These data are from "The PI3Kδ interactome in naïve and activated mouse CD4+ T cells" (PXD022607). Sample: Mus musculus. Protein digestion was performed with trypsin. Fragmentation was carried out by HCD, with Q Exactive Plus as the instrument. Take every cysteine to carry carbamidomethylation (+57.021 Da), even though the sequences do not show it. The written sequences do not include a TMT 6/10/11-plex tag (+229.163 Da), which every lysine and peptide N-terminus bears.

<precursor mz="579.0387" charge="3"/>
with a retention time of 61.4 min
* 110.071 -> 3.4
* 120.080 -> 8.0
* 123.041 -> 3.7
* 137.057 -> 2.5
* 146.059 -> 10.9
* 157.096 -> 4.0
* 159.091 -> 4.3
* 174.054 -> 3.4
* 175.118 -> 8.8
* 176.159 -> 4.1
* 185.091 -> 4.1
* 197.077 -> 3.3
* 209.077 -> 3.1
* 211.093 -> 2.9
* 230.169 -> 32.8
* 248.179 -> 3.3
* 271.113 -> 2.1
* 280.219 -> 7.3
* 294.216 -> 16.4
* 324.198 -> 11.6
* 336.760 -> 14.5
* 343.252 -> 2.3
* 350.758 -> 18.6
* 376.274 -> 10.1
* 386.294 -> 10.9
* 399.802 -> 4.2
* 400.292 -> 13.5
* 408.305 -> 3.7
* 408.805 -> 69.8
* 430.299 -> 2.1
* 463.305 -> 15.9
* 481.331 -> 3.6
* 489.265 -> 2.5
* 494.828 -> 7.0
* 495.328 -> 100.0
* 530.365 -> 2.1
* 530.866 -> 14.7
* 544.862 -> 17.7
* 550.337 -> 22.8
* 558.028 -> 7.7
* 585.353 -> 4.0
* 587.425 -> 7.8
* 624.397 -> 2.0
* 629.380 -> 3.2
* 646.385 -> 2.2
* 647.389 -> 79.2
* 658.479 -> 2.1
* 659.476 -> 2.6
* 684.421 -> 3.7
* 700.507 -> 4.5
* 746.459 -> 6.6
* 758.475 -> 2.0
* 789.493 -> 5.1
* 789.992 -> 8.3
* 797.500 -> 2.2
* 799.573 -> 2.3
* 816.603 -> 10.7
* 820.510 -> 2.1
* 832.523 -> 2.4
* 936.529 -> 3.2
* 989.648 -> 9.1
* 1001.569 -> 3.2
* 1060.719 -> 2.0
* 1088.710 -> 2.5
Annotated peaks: y1 376.274 | y2 463.305 | y3 550.337 | y4 647.389 | y4^2+ 324.198 | y5 746.459 | y6 936.529 | b1 587.425 | b1^2+ 294.216 | b2 700.507 | b2^2+ 350.758 | b3 799.573 | b3^2+ 400.292 | b4 989.648 | b4^2+ 495.328 | b5 1088.710 | b5^2+ 544.862 | y4-H2O 629.380 | a5 1060.719 | internal PS-CO 157.096 | internal PS 185.091 | imm(W) 159.091 | tag ion 230.169
Proposed sequence: KLVW[+3.9949]VPSSK (prob. 0.90)
Modifications: oxidation to kynurenine on W4
Share of listed intensity explained: 60%
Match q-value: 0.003
Species: Mus musculus
Order not shown by the fragments: none